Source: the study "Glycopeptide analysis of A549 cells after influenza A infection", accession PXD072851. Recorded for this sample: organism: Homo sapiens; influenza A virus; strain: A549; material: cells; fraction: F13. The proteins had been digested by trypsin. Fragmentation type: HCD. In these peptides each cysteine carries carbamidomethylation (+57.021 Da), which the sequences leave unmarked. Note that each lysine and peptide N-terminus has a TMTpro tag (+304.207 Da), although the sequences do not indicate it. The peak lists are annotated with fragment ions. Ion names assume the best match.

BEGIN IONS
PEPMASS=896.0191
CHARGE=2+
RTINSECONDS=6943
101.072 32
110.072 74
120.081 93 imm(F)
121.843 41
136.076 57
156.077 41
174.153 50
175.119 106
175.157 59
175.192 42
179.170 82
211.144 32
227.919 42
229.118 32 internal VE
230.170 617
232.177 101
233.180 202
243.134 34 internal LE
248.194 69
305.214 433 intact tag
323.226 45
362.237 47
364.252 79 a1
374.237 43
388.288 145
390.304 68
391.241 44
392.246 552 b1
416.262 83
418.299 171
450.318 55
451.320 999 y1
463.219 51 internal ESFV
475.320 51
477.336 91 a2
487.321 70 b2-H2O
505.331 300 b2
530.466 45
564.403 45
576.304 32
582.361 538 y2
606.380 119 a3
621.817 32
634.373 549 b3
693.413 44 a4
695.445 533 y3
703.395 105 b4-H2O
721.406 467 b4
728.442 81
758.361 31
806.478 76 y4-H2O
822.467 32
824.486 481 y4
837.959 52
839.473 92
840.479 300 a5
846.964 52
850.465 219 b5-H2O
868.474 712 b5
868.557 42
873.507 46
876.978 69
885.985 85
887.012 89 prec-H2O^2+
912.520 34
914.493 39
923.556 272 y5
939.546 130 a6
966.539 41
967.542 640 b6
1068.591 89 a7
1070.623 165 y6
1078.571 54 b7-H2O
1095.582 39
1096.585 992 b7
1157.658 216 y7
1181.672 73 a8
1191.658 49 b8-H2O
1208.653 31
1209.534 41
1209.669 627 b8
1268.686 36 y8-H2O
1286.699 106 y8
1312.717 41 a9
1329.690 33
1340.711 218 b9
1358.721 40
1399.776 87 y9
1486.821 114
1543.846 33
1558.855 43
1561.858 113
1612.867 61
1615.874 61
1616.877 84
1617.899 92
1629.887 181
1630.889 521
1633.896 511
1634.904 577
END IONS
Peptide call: SLESFVELMK [near certain, 99%]
Modifications: only the fixed ones
Molecular formula: C69[13C]14H137N13[15N]4O23S
Cleavages seen: 9 of 9
Protein: Keratin, type II cytoskeletal 80 (KRT80, Q6KB66)
Residues: 208-217
Taxon: Homo sapiens
Precursor neutral mass: 1790.024 Da